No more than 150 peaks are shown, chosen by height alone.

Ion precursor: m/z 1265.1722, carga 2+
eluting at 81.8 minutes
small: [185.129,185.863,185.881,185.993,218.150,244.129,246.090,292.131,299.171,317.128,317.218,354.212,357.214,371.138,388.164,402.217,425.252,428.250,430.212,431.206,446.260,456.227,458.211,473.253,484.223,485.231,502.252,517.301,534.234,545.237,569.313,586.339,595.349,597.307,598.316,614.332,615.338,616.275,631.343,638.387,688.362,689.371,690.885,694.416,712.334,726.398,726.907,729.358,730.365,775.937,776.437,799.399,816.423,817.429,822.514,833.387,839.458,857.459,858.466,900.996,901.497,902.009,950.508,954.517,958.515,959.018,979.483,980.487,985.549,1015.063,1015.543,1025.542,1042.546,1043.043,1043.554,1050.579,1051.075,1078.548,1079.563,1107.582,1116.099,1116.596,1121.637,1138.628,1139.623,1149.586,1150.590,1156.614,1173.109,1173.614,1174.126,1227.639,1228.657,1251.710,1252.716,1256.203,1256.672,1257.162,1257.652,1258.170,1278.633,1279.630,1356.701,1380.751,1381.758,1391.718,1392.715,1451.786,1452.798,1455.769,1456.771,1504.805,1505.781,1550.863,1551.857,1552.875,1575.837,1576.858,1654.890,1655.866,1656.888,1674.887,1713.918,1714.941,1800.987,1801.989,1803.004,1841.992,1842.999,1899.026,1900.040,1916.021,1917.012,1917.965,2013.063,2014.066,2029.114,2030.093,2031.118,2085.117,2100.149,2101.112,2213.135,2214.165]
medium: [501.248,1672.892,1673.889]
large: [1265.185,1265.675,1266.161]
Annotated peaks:
* 218.150 = y2
* 317.218 = y3
* 446.260 = y4
* 517.301 = y5
* 631.343 = y6
* 688.362 = y7
* 816.423 = y8
* 979.483 = y9
* 1078.548 = y10
* 1149.586 = y11
* 1278.633 = y12
* 1391.718 = y13
* 1504.805 = y14
* 1575.837 = y15
* 1672.892 = y16
* 1800.987 = y17
* 900.996 = y17 2+
* 1916.021 = y18
* 958.515 = y18 2+
* 2029.114 = y19
* 1015.063 = y19 2+
* 2100.149 = y20
* 1050.579 = y20 2+
* 1116.099 = y21 2+
* 1173.109 = y22 2+
* 185.129 = b2
* 299.171 = b3
* 430.212 = b4
* 501.248 = b5
* 614.332 = b6
* 729.358 = b7
* 857.459 = b8
* 954.517 = b9
* 1025.542 = b10
* 1138.628 = b11
* 1251.710 = b12
* 1380.751 = b13
* 690.885 = b13 2+
* 1451.786 = b14
* 726.398 = b14 2+
* 1550.863 = b15
* 775.937 = b15 2+
* 1713.918 = b16
* 1841.992 = b17
* 1899.026 = b18
* 2013.063 = b19
* 1042.546 = b20 2+
* 2213.135 = b21
* 1156.614 = b22 2+
* 428.250 = y4-H2O
* 799.399 = y8-NH3
* 1654.890 = y16-H2O
* 1655.866 = y16-NH3
* 2214.165 = y21-NH3
* 1107.582 = y21-NH3 2+
* 484.223 = b5-NH3
* 597.307 = b6-NH3
* 712.334 = b7-NH3
* 839.458 = b8-H2O
* 402.217 = a4
* 473.253 = a5
* 586.339 = a6
* 1256.672 = p-NH3 2+
* 244.129 = int DK
* 246.090 = int NM
* 292.131 = int YQ
* 317.128 = int NMA
* 357.214 = int LDK
* 595.349 = int PALIEA
* 502.252 = b5 isotope
* 598.316 = b6-NH3 isotope
* 615.338 = b6 isotope
* 689.371 = y7 isotope
* 730.365 = b7 isotope
* 776.437 = b15 2+ isotope
* 817.429 = y8 isotope
* 858.466 = b8 isotope
* 901.497 = y17 2+ isotope
* 959.018 = y18 2+ isotope
* 980.487 = y9 isotope
* 1043.043 = b20 2+ isotope
* 1051.075 = y20 2+ isotope
* 1116.596 = y21 2+ isotope
* 1139.623 = b11 isotope
* 1150.590 = y11 isotope
* 1173.614 = y22 2+ isotope
* 1252.716 = b12 isotope
* 1279.630 = y12 isotope
* 1381.758 = b13 isotope
* 1392.715 = y13 isotope
* 1452.798 = b14 isotope
* 1551.857 = b15 isotope
* 1673.889 = y16 isotope
* 1674.887 = y16 2nd isotope
* 1801.989 = y17 isotope
* 1803.004 = y17 2nd isotope
* 1842.999 = b17 isotope
* 1900.040 = b18 isotope
* 1917.012 = y18 isotope
* 2014.066 = b19 isotope
Matches:
#1 ALNMALDKPALIEAVYQGNAEVAK (confidence 99%)
Modified residues: none
Formula: C112H185N29O35S
Calculated monoisotopic mass: 2528.3309 Da
Precursor error: -0.4 ppm
Intensity explained: 55%
Cleavages seen: 21 of 23
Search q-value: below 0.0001
Species: Paracoccus denitrificans

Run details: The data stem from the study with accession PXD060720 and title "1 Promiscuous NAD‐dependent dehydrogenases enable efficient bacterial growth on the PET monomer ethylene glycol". Sample origin: Paracoccus denitrificans SD1. Conditions of this sample: material: cells. Proteolysis: trypsin. Acquisition: HCD on Orbitrap Exploris 480.